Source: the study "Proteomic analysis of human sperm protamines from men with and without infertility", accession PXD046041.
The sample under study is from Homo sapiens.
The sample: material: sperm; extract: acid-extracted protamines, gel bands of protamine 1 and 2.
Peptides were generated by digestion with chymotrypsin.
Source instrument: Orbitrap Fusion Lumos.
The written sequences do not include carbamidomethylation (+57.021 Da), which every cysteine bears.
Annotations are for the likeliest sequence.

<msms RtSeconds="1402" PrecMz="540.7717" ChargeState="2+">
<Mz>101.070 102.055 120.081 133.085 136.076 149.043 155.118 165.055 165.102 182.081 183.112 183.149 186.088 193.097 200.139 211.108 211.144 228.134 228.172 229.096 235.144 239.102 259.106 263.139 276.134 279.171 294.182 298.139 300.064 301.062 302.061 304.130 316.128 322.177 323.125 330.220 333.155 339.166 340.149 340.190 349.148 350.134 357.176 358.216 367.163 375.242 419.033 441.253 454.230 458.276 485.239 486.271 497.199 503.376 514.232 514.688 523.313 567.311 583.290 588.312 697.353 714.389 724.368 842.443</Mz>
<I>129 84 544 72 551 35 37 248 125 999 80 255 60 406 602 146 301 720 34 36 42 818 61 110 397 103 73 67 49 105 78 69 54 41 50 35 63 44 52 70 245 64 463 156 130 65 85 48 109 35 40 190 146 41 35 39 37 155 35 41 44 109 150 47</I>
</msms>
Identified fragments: 182.081 = y1, 239.102 = y2, 367.163 = y3, 514.232 = y4, 724.368 = y6, 228.134 = b2, 357.176 = b3, 454.230 = b4, 567.311 = b5, 714.389 = b6, 842.443 = b7, 349.148 = y3-H2O, 350.134 = y3-NH3, 497.199 = y4-NH3, 211.108 = b2-NH3, 339.166 = b3-H2O, 340.149 = b3-NH3, 697.353 = b6-NH3, 200.139 = a2, 183.149 = internal-PI-CO, 186.088 = internal-QG, 211.144 = internal-PI, 276.134 = internal-FQ, 333.155 = internal-FQG, 486.271 = internal-PIFQ, 101.070 = imm(Q), 102.055 = imm(E), 120.081 = imm(F), 136.076 = imm(Y)
Putative peptide: NLEPIFQGY (confident, 99%)
PTMs: none
Mass error: +0.1 ppm
Backbone bonds with an ion: 7 of 8
Protein match: Keratin, type II cytoskeletal 2 epidermal (KRT2, P35908)